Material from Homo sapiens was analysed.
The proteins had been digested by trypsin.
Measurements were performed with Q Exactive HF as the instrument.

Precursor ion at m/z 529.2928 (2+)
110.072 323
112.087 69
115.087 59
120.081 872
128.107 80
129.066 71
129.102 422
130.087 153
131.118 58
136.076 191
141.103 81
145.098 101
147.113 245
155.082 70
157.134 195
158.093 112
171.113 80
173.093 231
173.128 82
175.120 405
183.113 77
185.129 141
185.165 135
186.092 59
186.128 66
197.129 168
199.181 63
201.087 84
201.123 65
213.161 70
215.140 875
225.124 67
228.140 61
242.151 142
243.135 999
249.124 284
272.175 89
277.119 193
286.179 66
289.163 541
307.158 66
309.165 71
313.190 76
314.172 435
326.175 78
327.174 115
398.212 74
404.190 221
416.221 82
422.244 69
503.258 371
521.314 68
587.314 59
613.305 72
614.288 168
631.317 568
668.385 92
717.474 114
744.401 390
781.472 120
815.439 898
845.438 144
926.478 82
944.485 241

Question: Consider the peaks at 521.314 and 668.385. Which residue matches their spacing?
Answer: Gap: 147.071 | Match: phenylalanine (F) | Residue mass: 147.068

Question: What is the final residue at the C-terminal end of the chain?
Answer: The residue is lysine (K).

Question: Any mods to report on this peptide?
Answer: Yes, this peptide has oxidation on M6.

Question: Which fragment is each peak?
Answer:
m/z 120.08: immonium F
m/z 129.10: y1-H2O+
m/z 249.12: a2+
m/z 147.11: y1+
m/z 277.12: b2+
m/z 130.09: y1-NH3+
m/z 781.47: y6+
m/z 717.47: y6-CH4SO+
m/z 668.39: y5+
m/z 422.24: y3+
m/z 521.31: y4+

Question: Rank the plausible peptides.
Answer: FELFVM[+15.9949]KK - confident, 99%

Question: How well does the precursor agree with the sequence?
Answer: The calculated m/z comes out at 529.2912, for an error of +3.1 ppm.

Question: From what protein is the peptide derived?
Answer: Lysine--tRNA ligase (KARS1, Q15046), residues 486 to 493.

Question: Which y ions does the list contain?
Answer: y1, y3, y4, y5 and y6.

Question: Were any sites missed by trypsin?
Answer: 1 (after K7).